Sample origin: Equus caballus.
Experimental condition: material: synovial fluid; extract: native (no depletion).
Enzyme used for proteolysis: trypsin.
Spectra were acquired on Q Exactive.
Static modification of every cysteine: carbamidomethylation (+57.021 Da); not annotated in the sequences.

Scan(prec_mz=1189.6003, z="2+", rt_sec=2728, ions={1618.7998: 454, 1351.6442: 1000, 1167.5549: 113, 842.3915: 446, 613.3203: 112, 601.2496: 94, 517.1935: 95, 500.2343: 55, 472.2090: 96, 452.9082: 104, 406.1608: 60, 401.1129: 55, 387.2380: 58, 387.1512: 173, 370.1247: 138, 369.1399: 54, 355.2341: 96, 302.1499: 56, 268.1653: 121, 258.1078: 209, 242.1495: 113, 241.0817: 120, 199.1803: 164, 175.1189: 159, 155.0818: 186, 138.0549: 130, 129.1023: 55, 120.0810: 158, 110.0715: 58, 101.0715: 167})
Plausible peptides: {"LLQEEFPGIPSPLDAAVECHR": "good"}
Theoretical neutral mass: 2377.1736 Da
Precursor mass error: +5.2 ppm
Matched intensity: 85%
From protein: Hemopexin (HPX, F6X1I8)
Precursor neutral mass: 2377.186 Da
Residues the ladder does not order: L1-Q3, P7-I9, P10-S11, P12-D14, A15-V17, C19-H20
Peak assignments:
* 1351.6442 = y12
* 1618.7998 = y15
* 842.3915 = y7
* 258.1078 = int(QE)
* 155.0818 = int(PG)
* 387.1512 = int(QEE)
* 101.0715 = imm(Q)
* 199.1803 = a2
* 175.1189 = y1
* 120.0810 = imm(F)
* 268.1653 = int(PGI)
* 1167.5549 = y10
* 242.1495 = int(LQ)
* 613.3203 = b5
* 355.2341 = b3
* 472.2090 = y3
* 601.2496 = y4
* 406.1608 = int(EEF)
* 110.0715 = imm(H)
* 302.1499 = int(FPG)
* 500.2343 = int(LQEE)
* 369.1399 = int(QEE-H2O)